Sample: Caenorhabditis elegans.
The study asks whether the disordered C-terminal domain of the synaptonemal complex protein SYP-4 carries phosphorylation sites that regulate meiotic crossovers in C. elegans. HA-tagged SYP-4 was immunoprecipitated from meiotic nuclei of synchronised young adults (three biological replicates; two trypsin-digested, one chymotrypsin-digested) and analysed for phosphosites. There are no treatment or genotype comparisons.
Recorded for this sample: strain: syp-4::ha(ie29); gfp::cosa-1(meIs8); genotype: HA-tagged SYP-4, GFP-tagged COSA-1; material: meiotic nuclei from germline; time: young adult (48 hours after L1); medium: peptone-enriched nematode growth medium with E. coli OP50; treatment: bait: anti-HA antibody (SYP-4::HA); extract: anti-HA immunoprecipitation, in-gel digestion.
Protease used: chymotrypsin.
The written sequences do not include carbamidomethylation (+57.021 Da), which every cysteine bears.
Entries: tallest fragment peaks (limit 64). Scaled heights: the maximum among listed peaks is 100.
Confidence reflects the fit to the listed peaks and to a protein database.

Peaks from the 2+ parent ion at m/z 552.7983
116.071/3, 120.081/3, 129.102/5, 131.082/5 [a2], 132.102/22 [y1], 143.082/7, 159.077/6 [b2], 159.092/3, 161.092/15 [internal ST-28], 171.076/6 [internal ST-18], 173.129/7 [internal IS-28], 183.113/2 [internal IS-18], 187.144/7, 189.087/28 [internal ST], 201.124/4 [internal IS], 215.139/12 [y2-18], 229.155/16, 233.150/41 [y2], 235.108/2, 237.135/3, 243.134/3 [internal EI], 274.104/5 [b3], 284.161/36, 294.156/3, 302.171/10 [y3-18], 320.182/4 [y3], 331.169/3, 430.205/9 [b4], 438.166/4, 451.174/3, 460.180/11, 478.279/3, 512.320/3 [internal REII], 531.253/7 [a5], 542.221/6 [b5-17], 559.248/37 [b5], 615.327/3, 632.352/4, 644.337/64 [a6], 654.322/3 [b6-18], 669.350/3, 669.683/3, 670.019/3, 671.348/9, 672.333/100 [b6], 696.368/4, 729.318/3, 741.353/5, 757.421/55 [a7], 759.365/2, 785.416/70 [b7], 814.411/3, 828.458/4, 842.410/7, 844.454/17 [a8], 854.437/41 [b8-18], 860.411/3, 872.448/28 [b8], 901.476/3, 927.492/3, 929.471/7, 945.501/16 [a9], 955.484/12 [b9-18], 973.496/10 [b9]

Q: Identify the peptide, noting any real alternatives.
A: SADREIISTL, probability 0.99

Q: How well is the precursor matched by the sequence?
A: Compared with the calculated m/z (552.7984), the error amounts to -0.2 ppm.

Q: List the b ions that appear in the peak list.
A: b2, b3, b4, b5, b6, b7, b8 and b9.

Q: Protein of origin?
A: Hydroxyacid-oxoacid transhydrogenase, mitochondrial (hphd-1, Q9U2M4), residues 448 to 457.